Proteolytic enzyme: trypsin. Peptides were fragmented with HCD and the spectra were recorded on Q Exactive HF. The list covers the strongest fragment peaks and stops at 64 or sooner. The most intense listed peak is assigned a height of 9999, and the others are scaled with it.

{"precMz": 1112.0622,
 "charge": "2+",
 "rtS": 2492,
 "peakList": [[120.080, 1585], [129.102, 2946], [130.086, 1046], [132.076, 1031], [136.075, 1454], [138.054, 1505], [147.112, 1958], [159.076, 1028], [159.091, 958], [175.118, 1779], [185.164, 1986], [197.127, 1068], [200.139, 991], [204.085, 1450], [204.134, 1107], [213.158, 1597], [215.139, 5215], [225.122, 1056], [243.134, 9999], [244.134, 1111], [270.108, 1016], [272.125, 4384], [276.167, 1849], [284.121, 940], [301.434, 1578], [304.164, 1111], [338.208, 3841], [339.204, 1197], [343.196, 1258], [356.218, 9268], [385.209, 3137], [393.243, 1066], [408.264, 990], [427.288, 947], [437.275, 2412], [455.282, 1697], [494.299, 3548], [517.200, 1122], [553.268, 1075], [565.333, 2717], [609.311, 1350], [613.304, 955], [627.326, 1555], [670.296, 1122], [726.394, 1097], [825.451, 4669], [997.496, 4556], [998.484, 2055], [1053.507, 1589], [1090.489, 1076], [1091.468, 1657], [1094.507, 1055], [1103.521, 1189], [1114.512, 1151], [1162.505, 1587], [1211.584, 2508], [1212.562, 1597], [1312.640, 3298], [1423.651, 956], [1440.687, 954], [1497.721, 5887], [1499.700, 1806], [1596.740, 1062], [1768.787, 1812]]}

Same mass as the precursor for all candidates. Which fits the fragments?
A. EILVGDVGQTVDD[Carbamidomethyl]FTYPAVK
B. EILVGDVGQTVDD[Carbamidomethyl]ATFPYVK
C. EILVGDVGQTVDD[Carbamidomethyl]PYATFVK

Answer: C
In terms of matched b and y ions, the counts are 12 for A, 12 for B and 15 for C.

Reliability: probable, 90%
Peak labels:
mz,ion
147.112,y1
393.243,y3
494.299,y4
565.333,y5
825.451,y7
997.496,y8
1211.584,y10
1312.640,y11
1440.687,y12
1497.721,y13
243.134,b2
356.218,b3
455.282,b4
627.326,b6
726.394,b7
129.102,y1-H2O
130.086,y1-NH3
1094.507,y9-H2O
1423.651,y12-NH3
225.122,b2-H2O
338.208,b3-H2O
437.275,b4-H2O
215.139,a2
427.288,a4
185.164,internal LV-CO
213.158,internal LV
270.108,internal D[Carbamidomethyl]P
272.125,internal VGD
385.209,internal LVGD
120.080,imm(F)
136.075,imm(Y)